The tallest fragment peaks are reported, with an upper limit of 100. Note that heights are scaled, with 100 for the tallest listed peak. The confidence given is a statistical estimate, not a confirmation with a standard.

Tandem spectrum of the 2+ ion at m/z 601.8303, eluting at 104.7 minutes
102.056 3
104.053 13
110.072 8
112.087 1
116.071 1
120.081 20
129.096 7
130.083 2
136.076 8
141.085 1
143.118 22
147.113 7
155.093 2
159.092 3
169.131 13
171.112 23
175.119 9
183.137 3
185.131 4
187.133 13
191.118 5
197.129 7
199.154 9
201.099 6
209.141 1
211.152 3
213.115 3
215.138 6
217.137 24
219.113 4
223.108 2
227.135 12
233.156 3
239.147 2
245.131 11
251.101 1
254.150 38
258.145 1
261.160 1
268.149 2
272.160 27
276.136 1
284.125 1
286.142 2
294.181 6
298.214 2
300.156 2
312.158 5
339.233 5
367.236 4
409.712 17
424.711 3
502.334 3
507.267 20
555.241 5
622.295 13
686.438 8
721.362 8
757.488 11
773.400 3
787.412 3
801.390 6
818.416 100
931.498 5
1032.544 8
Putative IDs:
#1 TGILEESAARR [leaning, 65%]
#2 other [doubtful, 35%]
Neutral mass: 1201.646 Da
Fragment assignments:
m/z 175.119: y1
m/z 818.416: y7
m/z 409.712: y7++
m/z 931.498: y8
m/z 272.160: b3
m/z 801.390: b8
m/z 254.150: b3-H2O
m/z 367.236: b4-H2O
m/z 773.400: a8
m/z 102.056: imm(E)
m/z 112.087: imm(R-NH3)

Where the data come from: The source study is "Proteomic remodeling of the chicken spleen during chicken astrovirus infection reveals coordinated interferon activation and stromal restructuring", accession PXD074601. This one is from Gallus gallus. Recorded for this sample: strain: specific-pathogen-free White Leghorn; material: spleen; time: 4 days post-infection. Digestion: trypsin. Instrument = Q Exactive.